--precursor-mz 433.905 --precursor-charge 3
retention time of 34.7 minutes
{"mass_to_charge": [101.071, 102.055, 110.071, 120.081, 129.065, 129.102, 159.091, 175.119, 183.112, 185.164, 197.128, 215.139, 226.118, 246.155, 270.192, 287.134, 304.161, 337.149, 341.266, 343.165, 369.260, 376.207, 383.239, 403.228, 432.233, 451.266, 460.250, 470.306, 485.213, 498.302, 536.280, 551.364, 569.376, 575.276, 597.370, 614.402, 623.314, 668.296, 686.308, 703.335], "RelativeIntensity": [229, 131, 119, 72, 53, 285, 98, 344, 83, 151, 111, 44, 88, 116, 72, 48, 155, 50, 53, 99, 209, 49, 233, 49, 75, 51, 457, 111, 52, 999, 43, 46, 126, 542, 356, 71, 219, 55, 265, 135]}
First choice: RIVEVQDGVER - near certain
Modified residues: none
Formula: C54H94N18O19
Monoisotopic mass: 1298.6943 Da
Explained intensity: 67%
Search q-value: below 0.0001
Order not shown by the fragments: R1-I2
What each peak is:
b4 498.302
y5 575.276
y4 460.250
b5 597.370
y1 175.119
y6-NH3 686.308
imm(Q) 101.071
b3 369.260
y2 304.161
y6 703.335
imm(E) 102.055
a5 569.376
a4 470.306
y6-H2O++ 343.165
b2 270.192
a3 341.266
y3 403.228
y2-NH3 287.134

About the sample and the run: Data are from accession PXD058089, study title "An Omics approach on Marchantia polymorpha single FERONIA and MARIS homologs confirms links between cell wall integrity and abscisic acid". The specimen is from Marchantia polymorpha. The sample: run type: fraction series; material: thallus with rhizoids; pooled conditions: Tak-1, Tak-2, Mpfer-1, Mpmri-1; extract: strong cation exchange fractionation; fraction: SCX fraction 8. The digesting enzyme was trypsin. The instrument in this experiment was Q Exactive Plus; ions were fragmented by HCD.